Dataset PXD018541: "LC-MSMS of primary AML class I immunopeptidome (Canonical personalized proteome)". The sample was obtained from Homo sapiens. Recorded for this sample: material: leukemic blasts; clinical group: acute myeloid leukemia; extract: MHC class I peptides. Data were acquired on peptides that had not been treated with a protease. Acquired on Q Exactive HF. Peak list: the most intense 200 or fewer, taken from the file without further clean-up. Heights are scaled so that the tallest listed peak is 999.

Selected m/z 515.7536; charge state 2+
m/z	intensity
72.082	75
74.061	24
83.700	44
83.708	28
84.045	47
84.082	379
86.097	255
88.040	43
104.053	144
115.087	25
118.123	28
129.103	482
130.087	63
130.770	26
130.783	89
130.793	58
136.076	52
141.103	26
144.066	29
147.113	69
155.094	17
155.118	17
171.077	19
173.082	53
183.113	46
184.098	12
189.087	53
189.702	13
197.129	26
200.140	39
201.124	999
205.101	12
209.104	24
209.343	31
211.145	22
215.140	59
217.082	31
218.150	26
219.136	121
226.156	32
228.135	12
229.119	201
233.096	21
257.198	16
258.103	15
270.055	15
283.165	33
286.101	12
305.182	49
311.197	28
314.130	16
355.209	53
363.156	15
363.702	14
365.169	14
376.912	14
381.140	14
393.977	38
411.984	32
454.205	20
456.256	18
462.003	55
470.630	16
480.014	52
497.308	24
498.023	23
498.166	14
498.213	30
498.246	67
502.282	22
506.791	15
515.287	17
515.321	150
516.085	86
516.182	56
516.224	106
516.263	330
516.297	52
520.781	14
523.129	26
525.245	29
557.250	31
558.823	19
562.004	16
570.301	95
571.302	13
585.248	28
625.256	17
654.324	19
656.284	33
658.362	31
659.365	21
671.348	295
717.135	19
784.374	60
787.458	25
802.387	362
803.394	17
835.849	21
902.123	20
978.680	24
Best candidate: DIMTNTHAK (0.99)
Modifications: none
Chemical formula: C42H71N13O15S
Calculated mass: 1029.4913 Da
Mass error: +1.3 ppm
Matched intensity: 56%
Backbone bonds with an ion: 7 of 8
From protein: Kelch-like protein 12 (KLHL12, Q53G59)
Residues: 9-17
Residues whose order the peaks leave open: D1-I2
Fragment matches: a2+ at 201.124, y1-H2O+ at 129.103, imm K-NH3 at 84.082, y7+ at 802.387, y6+ at 671.348, imm L/I at 86.097, b2+ at 229.119, imm M at 104.053, y5+ at 570.301, y1+ at 147.113, y1-NH3+ at 130.087, y7-H2O+ at 784.374, y3+ at 355.209, a1+ at 88.040, y2-H2O+ at 200.140, y2+ at 218.150, imm T at 74.061, internal HA at 209.104, internal MT at 233.096, internal TNTH at 454.205, y6-NH3+ at 654.324, y4+ at 456.256, y7+ 13C at 803.394, y5+ 13C at 571.302, internal MT-CO at 205.101